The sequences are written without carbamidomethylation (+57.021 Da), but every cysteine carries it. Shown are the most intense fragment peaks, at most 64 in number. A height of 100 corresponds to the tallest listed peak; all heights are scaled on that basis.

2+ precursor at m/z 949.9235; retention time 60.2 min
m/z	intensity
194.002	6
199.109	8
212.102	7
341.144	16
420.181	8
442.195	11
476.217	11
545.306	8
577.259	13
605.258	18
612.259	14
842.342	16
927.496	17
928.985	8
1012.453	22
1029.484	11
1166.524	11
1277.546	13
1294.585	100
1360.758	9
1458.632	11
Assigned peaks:
612.259 y4
842.342 y6
1012.453 y8
1294.585 y11
199.109 b2
442.195 b4
605.258 b5
1277.546 y11-17
577.259 a5
212.102 int PN
341.144 int PEN
Possible peptides: {"TPENYPNAGLTENYCR": "high"}
Modified residues: only the fixed ones
Molecular formula: C80H119N23O29S
Calculated monoisotopic mass: 1897.8265 Da
Share of listed intensity explained: 71%
Backbone bonds with an ion: 6 of 15
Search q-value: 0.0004
From protein: Apolipoprotein(a) (LPA, P08519)
Residues: 1537-1552
Neutral mass: 1897.832 Da
Order not fixed by the main ion series: T1-P2, E3-N4, P6-A8, G9-L10, T11-E12, N13-R16

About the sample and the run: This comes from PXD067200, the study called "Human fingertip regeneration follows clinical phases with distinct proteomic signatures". Sampled organism(s): Homo sapiens. Sample details: material: wound fluid; clinical group: fingertip amputation wound; treatment: silicone finger cap. Digested with trypsin. What were the spectra measured on? Q Exactive HF.